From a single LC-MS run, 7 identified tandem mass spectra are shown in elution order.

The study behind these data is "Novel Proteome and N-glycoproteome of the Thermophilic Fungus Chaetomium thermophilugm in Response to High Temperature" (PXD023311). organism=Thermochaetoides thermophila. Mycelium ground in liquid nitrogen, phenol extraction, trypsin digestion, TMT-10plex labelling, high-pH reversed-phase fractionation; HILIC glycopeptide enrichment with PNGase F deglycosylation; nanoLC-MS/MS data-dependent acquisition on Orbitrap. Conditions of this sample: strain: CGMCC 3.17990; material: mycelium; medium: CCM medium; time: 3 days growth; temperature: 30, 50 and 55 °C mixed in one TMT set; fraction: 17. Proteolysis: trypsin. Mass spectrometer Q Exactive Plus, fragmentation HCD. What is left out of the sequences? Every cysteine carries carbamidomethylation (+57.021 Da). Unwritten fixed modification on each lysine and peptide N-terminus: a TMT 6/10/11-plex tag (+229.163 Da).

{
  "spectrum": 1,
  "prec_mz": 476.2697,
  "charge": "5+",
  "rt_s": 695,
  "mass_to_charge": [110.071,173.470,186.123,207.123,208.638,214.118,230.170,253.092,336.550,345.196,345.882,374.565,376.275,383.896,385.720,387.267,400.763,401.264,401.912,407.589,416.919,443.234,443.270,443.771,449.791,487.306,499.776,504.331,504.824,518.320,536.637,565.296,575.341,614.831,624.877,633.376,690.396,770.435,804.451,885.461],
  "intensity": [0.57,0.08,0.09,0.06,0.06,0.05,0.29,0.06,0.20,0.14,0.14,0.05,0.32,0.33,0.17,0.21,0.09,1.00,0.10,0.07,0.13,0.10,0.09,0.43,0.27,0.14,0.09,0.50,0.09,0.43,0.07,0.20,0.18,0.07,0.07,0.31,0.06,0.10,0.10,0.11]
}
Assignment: DVKPHNVMIDHEQK - very strong, 99%
PTMs: only the fixed ones | Precursor error: -3.0 ppm | From protein: Casein kinase II subunit alpha (CTHT_0060510, G0SF20) | Location: 240-253
Peak identities: 110.07 immonium H | 186.12 int NV-CO | 214.12 int NV | 230.17 tag ion | 253.09 int DH | 345.20 b1+ | 345.88 b5+++ | 376.28 y1+ | 383.90 b6+++ | 385.72 y4++ | 401.26 b3++ | 416.92 b7+++ | 443.23 y5++ | 449.79 b4++ | 487.31 y2-NH3+ | 499.78 y6++ | 504.33 y2+ | 518.32 b5++ | 536.64 b10+++ | 565.30 y7++ | 575.34 b6++ | 614.83 y8++ | 624.88 b7++ | 633.38 y3+ | 690.40 b8++ | 770.44 y4+ | 804.45 b10++ | 885.46 y5+

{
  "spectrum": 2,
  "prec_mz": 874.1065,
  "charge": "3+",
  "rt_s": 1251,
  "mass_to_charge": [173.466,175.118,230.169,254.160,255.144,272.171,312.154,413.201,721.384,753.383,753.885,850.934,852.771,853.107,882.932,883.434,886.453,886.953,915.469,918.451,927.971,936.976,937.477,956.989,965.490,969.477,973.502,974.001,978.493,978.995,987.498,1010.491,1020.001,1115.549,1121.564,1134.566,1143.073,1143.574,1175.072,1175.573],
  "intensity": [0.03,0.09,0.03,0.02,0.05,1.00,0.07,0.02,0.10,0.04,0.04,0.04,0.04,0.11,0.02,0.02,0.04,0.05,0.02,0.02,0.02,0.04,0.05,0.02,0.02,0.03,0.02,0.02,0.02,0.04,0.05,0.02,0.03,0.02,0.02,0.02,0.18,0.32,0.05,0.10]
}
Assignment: M[+15.9949]GEGQRPIYLDMQATTPVDPR - strong, 90%
PTMs: oxidation on M1 | Precursor error: -0.4 ppm | From protein: cysteine desulfurase (CTHT_0051230, G0SDB9) | Location: 117-137
Peak identities: 175.12 y1+ | 230.17 tag ion | 254.16 y2-H2O+ | 255.14 y2-NH3+ | 272.17 y2+ | 312.15 int PVD | 413.20 int TPVD | 753.38 b11++ | 753.89 b11++ isotope | 852.77 parent-CH4SO+++ | 853.11 parent-CH4SO+++ isotope | 882.93 b13++ | 883.43 b13++ isotope | 918.45 b14++ | 927.97 y16-H2O++ | 936.98 y16++ | 937.48 y16++ isotope | 1010.49 b16-H2O++ | 1115.55 y10+ | 1175.07 b19++ | 1175.57 b19++ isotope

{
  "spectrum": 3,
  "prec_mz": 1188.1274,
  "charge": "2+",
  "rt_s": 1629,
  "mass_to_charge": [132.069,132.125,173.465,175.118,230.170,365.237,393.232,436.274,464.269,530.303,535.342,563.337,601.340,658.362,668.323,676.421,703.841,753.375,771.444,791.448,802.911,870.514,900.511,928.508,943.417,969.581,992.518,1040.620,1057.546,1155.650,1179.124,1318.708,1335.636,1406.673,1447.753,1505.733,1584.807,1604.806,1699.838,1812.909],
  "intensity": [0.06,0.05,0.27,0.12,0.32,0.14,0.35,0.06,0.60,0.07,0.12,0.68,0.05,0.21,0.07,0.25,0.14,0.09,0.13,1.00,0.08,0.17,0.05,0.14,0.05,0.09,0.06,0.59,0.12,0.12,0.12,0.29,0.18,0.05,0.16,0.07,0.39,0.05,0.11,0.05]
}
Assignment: YAVIDHEYDAVVIGAGGAGLR - very strong, 99%
PTMs: only the fixed ones | Precursor error: -3.4 ppm | From protein: Succinate dehydrogenase [ubiquinone] flavoprotein subunit, mitochondrial (CTHT_0057970, G0SCP6) | Location: 56-76
Peak identities: 175.12 y1+ | 230.17 tag ion | 365.24 a1+ | 393.23 b1+ | 436.27 a2+ | 464.27 b2+ | 530.30 y6+ | 535.34 a3+ | 563.34 b3+ | 601.34 y7+ | 658.36 y8+ | 676.42 b4+ | 703.84 b10++ | 753.38 b11++ | 771.44 y9+ | 791.45 b5+ | 802.91 b12++ | 870.51 y10+ | 900.51 a6+ | 928.51 b6+ | 969.58 y11+ | 1040.62 y12+ | 1057.55 b7+ | 1155.65 y13+ | 1179.12 parent-H2O++ | 1318.71 y14+ | 1335.64 b9+ | 1406.67 b10+ | 1447.75 y15+ | 1505.73 b11+ | 1584.81 y16+ | 1604.81 b12+ | 1699.84 y17+ | 1812.91 y18+

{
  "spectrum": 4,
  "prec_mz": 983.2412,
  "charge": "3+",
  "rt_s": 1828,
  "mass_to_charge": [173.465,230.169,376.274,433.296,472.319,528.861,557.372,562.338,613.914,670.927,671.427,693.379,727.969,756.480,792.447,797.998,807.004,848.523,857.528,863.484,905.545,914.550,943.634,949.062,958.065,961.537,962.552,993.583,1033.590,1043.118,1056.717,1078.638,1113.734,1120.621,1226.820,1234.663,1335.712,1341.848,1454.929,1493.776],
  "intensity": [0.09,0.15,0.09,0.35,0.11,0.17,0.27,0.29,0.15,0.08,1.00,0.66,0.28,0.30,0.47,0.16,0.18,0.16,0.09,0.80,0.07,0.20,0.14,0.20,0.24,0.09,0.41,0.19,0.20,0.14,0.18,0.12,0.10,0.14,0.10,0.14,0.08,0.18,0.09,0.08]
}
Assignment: VKGTVIGIDLGTTNSAVAVMEGK - very strong, 99%
PTMs: only the fixed ones | Precursor error: -0.5 ppm | From protein: Iron-sulfur cluster biogenesis chaperone, mitochondrial (CTHT_0033740, G0S5V3) | Location: 39-61
Peak identities: 230.17 tag ion | 376.27 y1+ | 433.30 y2+ | 472.32 b5++ | 528.86 b6++ | 557.37 b7++ | 562.34 y3+ | 613.91 b8++ | 671.43 b9++ | 693.38 y4+ | 727.97 b10++ | 756.48 b11++ | 792.45 y5+ | 798.00 b12-H2O++ | 807.00 b12++ | 848.52 b13-H2O++ | 857.53 b13++ | 863.48 y6+ | 905.55 b14-H2O++ | 914.55 b14++ | 943.63 b5+ | 949.06 b15-H2O++ | 958.07 b15++ | 962.55 y7+ | 993.58 b16++ | 1033.59 y8+ | 1043.12 b17++ | 1056.72 b6+ | 1078.64 b18++ | 1113.73 b7+ | 1120.62 y9+ | 1226.82 b8+ | 1234.66 y10+ | 1335.71 y11+ | 1341.85 b9+ | 1454.93 b10+ | 1493.78 y13+

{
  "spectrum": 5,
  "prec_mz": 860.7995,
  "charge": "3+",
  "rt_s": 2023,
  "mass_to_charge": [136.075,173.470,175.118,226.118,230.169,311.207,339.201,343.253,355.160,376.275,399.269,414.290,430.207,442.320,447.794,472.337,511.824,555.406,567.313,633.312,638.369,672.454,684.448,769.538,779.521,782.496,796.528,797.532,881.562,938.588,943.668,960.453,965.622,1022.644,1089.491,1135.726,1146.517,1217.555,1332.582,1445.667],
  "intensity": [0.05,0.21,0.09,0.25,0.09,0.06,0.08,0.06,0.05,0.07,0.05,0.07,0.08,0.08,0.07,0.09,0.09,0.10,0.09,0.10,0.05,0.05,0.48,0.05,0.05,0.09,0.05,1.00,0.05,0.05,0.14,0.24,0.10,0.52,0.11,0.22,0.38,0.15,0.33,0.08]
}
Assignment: IVIELPAGLIDAGETPEQCAVR - very strong, 99%
PTMs: only the fixed ones | Precursor error: -2.5 ppm | From protein: Nudix hydrolase domain-containing protein (CTHT_0004250, G0RZU6) | Location: 83-104
Peak identities: 175.12 y1+ | 226.12 int PAG | 230.17 tag ion | 339.20 int LPAG | 343.25 b1+ | 355.16 int PEQ | 430.21 y7++ | 442.32 b2+ | 555.41 b3+ | 567.31 int PAGLID | 633.31 y5+ | 684.45 b4+ | 769.54 a5+ | 779.52 b5-H2O+ | 797.53 b5+ | 960.45 y8+ | 965.62 b7+ | 1022.64 b8+ | 1089.49 y9+ | 1135.73 b9+ | 1146.52 y10+ | 1217.56 y11+ | 1332.58 y12+ | 1445.67 y13+

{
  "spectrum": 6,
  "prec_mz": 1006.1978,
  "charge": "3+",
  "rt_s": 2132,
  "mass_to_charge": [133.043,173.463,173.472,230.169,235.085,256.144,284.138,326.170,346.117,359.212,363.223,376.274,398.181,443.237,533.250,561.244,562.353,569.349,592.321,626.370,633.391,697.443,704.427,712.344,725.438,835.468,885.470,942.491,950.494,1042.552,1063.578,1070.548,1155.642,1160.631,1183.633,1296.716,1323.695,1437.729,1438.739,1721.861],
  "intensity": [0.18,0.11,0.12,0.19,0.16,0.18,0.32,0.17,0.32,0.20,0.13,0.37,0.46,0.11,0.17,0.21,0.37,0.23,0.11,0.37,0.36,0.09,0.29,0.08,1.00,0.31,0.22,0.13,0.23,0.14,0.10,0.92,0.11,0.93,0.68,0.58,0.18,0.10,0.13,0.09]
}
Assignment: EPIGVCGQIIPWNYPLDMAAWK - very strong, 99%
PTMs: only the fixed ones | Precursor error: -1.3 ppm | From protein: aldehyde dehydrogenase (NAD(+)) (CTHT_0024230, G0S5B6) | Location: 155-176
Peak identities: 133.04 immonium C(cam) | 230.17 tag ion | 256.14 int PW-CO | 284.14 int PW | 326.17 int PLD | 346.12 int CGQ | 359.21 b1+ | 376.27 y1+ | 398.18 int PWN | 561.24 int PWNY | 562.35 y2+ | 569.35 b3+ | 626.37 b4+ | 633.39 y3+ | 697.44 a5+ | 704.43 y4+ | 725.44 b5+ | 835.47 y5+ | 885.47 b6+ | 942.49 b7+ | 950.49 y6+ | 1042.55 a8+ | 1063.58 y7+ | 1070.55 b8+ | 1155.64 a9+ | 1160.63 y8+ | 1183.63 b9+ | 1296.72 b10+ | 1323.70 y9+ | 1437.73 y10+ | 1438.74 y10+ isotope

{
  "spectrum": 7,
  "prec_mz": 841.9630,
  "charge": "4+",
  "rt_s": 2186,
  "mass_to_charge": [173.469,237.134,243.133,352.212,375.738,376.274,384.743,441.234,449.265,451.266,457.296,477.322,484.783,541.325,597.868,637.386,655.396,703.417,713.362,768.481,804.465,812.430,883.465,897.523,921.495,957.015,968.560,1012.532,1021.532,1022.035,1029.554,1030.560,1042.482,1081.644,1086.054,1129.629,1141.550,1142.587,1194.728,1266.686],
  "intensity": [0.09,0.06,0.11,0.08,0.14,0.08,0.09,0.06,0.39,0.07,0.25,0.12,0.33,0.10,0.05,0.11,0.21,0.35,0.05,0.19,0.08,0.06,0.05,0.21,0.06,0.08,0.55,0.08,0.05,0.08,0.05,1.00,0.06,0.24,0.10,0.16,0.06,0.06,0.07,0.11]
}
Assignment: QVPTLEALLEEADFVTLHVPETPETK - very strong, 99%
PTMs: only the fixed ones | Precursor error: +0.3 ppm | From protein: 2-oxoglutarate reductase (CTHT_0028080, G0S7G7) | Location: 247-272
Peak identities: 237.13 int HV | 243.13 int LE | 352.21 y4++ | 376.27 y1+ | 441.23 int PTLE | 451.27 int VTLH | 457.30 b2+ | 477.32 y2+ | 637.39 b4-H2O+ | 655.40 b4+ | 703.42 y4+ | 768.48 b5+ | 804.47 y5+ | 897.52 b6+ | 921.50 y14++ | 957.02 y15++ | 968.56 b7+ | 1021.53 y16++ | 1022.04 y16++ isotope | 1030.56 y7+ | 1081.64 b8+ | 1086.05 y17++ | 1129.63 y8+ | 1142.59 y18++ | 1194.73 b9+ | 1266.69 y9+